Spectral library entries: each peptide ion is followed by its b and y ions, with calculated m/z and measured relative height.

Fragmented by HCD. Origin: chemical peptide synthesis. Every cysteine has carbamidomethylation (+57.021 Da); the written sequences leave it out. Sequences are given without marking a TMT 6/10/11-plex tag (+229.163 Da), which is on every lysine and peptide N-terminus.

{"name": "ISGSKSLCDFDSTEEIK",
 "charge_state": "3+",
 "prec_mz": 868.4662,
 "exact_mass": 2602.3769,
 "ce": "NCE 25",
 "peak_list": [[343.254, 100, "b1+"], [376.276, 300, "y1+"], [489.360, 200, "y2+"], [566.361, 100, "b7++"], [618.402, 100, "y3+"], [703.889, 999, "b9++"], [777.424, 200, "b10++"], [834.937, 899, "b11++"], [848.493, 100, "y5+"], [878.453, 100, "b12++"], [928.977, 100, "b13++"], [935.525, 500, "y6+"], [993.498, 200, "b14++"], [1058.019, 200, "b15++"], [1114.562, 200, "b16++"], [1131.072, 200, "y16++"], [1197.620, 400, "y8+"]]}

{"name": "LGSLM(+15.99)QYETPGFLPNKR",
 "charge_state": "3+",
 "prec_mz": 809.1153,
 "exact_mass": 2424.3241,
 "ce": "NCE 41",
 "peak_list": [[175.119, 280, "y1+"], [266.692, 20, "y2++"], [343.254, 330, "b1+"], [372.240, 200, "y4++"], [400.276, 210, "b2+"], [428.782, 60, "y5++"], [487.308, 739, "b3+"], [502.316, 40, "y6++"], [530.827, 30, "y7++"], [532.377, 70, "y2+"], [579.353, 719, "y8++"], [600.392, 999, "b4+"], [629.877, 170, "y9++"], [646.420, 30, "y3+"], [694.398, 40, "y10++"], [743.473, 529, "y4+"], [747.427, 250, "b5+"], [775.930, 50, "y11++"], [839.959, 30, "y12++"], [856.557, 130, "y5+"], [875.486, 160, "b6+"], [1003.625, 100, "y6+"], [1038.549, 30, "b7+"], [1060.646, 160, "y7+"], [1157.699, 659, "y8+"], [1167.592, 20, "b8+"], [1258.747, 110, "y9+"], [1268.639, 10, "b9+"], [1387.790, 110, "y10+"], [1550.853, 50, "y11+"], [1678.911, 10, "y12+"]]}

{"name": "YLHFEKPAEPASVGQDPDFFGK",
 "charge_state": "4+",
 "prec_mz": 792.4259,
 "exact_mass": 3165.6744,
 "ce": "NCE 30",
 "peak_list": [[290.686, 40, "y3++"], [364.221, 20, "y4++"], [376.276, 230, "y1+"], [393.234, 30, "b1+"], [433.297, 999, "y2+"], [460.247, 20, "b5++"], [470.260, 440, "y6++"], [506.318, 90, "b2+"], [525.297, 110, "b9+++"], [527.774, 70, "y7++"], [557.648, 50, "b10+++"], [580.366, 849, "y3+"], [610.338, 140, "b12+++"], [638.876, 280, "b6++"], [643.377, 130, "b3+"], [662.368, 90, "b14+++"], [705.054, 90, "b15+++"], [722.921, 90, "b8++"], [727.434, 390, "y4+"], [743.397, 450, "b16+++"], [775.747, 30, "b17+++"], [787.443, 739, "b9++"], [790.445, 30, "b4+"], [814.090, 210, "b18+++"], [835.969, 50, "b10++"], [842.461, 210, "y5+"], [863.113, 30, "b19+++"], [871.488, 240, "b11++"], [915.004, 290, "b12++"], [919.488, 70, "b5+"], [939.514, 729, "y6+"], [964.538, 210, "b13++"], [993.048, 180, "b14++"], [1054.541, 130, "y7+"], [1057.078, 250, "b15++"], [1114.591, 809, "b16++"], [1182.599, 30, "y8+"], [1220.631, 70, "b18++"], [1239.621, 50, "y9+"], [1276.745, 50, "b6+"], [1573.878, 40, "b9+"]]}

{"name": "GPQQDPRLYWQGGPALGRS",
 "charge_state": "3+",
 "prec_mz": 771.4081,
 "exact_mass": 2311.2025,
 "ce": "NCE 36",
 "peak_list": [[287.192, 40, "b1+"], [319.172, 10, "y3+"], [512.303, 20, "b3+"], [640.362, 30, "b4+"], [657.368, 20, "y7+"], [714.389, 40, "y8+"], [735.888, 170, "b10++"], [755.389, 659, "b5+"], [779.418, 999, "y14++"], [842.448, 20, "y9+"], [856.939, 10, "b13++"], [1028.527, 20, "y10+"], [1191.591, 10, "y11+"], [1304.675, 10, "y12+"]]}

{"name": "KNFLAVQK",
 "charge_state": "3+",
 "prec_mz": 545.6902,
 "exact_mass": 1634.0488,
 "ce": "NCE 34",
 "peak_list": [[252.671, 40, "y2++"], [294.218, 80, "b1++"], [302.205, 30, "y3++"], [351.239, 190, "b2++"], [376.276, 380, "y1+"], [424.773, 669, "b3++"], [481.315, 909, "b4++"], [504.334, 599, "y2+"], [516.834, 999, "b5++"], [566.368, 529, "b6++"], [587.428, 40, "b1+"], [603.403, 400, "y3+"], [630.397, 190, "b7++"], [674.440, 599, "y4+"], [787.524, 180, "y5+"], [848.539, 30, "b3+"], [934.592, 30, "y6+"], [961.624, 60, "b4+"], [1032.661, 70, "b5+"], [1048.635, 30, "y7+"]]}